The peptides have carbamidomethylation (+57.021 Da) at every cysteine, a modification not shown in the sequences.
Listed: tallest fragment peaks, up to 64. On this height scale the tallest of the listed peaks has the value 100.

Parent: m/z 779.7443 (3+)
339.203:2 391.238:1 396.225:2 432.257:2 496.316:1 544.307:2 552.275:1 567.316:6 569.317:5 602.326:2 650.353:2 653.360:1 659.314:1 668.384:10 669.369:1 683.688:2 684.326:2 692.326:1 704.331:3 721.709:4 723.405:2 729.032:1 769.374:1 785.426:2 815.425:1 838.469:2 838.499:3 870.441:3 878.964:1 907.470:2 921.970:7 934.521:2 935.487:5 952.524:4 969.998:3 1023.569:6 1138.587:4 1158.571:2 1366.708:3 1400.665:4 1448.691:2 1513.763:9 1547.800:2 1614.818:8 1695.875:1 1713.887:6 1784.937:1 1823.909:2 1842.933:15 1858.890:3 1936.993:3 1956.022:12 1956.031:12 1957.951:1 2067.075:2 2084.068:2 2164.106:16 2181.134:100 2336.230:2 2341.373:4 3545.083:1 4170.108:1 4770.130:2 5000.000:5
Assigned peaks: y4 at 432.257, y5 +H at 569.317, y6 +V at 668.384, y7 2+ +I at 391.238, y8 +G at 838.499, y9 +N at 952.524, y10 +A at 1023.569, y11 +D at 1138.587, y13 +DI at 1366.708, y14 +F at 1513.763, y15 +T at 1614.818, y16 +V at 1713.887, y17 +E at 1842.933, y17 2+ at 921.970, y18 +I at 1956.022, y19 +Q at 2084.068, y20 +P at 2181.134, b7 at 723.405, y9-H2O at 934.521, y16-H2O at 1695.875, y18-NH3 2+ at 969.998, y19-NH3 at 2067.075, y20-NH3 at 2164.106, internal PQI at 339.203, internal PQIEV at 567.316
Possible sequences:
1) GVPQIEVTFDIDANGIVHVSAR - 0.99
Modifications: none; Error: -0.6 ppm; Neutral mass: 2336.211 Da; Stretches of unproven order: G1-V2, D10-I11, V19-R22

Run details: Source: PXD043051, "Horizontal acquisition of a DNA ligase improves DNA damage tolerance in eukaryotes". The sample material stems from Adineta vaga. Conditions of this sample: material: whole animal soluble protein extract. Digestion: trypsin. Data were collected on timsTOF Pro.